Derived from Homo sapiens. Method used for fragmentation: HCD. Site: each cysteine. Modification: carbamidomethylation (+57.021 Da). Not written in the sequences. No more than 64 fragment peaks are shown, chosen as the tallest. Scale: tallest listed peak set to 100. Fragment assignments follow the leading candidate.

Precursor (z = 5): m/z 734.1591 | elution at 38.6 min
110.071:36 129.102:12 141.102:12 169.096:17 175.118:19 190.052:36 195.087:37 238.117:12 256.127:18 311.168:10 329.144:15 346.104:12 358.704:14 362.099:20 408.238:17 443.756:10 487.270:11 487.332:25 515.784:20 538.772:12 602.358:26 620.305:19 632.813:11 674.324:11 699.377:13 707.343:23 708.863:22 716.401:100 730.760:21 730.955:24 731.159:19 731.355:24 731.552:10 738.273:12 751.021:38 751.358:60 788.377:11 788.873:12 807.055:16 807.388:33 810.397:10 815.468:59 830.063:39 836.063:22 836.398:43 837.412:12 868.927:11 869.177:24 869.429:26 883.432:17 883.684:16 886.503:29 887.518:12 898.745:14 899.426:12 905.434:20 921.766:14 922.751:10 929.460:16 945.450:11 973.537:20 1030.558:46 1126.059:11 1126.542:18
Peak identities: y1 +R = 175.118; y4 +ALK = 487.332; y5 +D = 602.358; y6 +N = 716.401; y6 2+ = 358.704; y7 +V = 815.468; y7 2+ = 408.238; y8 +A = 886.503; y8 2+ = 443.756; y9 +S = 973.537; y9 2+ = 487.270; y10 +G = 1030.558; y10 2+ = 515.784; y14 2+ = 708.863; y18 2+ = 929.460; b2 +HG = 195.087; b10 2+ = 538.772; b11 2+ +Y = 620.305; b15 2+ = 788.377; b17 2+ +PH = 905.434; b19 3+ +PN = 674.324; b20 3+ +V = 707.343; b21 3+ +M = 751.021; b23 3+ +PA = 807.055; b24 3+ +S = 836.063; b26 3+ +MG = 898.745; y6-NH3 = 699.377; b6-H2O 2+ = 311.168; b18-NH3 2+ = 945.450; precursor-NH3 5+ = 730.760; internal-AP-CO = 141.102; internal-AP = 169.096; internal-PAS-H2O = 238.117; internal-PAS = 256.127; internal-VND = 329.144; imm(H) = 110.071; precursor-NH3 5+ isotope = 730.955; precursor-NH3 5+ 2nd isotope = 731.159; precursor-NH3 5+ 3rd isotope = 731.355; b21 3+ isotope = 751.358; b15 2+ isotope = 788.873; b23 3+ isotope = 807.388; b24 3+ isotope = 836.398
Matches:
  HGPPLHATQHYGAHAPHPNVMPASMGSAVNDALKR | very strong, 98%
Elemental formula: C159H244N52O45S2
Theoretical neutral mass: 3665.7845 Da
Explained intensity: 75%
Species: Homo sapiens
Measured neutral mass: 3665.759 Da
Order taken from the database: H1-G2, P3-H10, G12-A15, P16-H17, P18-N19, P22-A23, A32-K34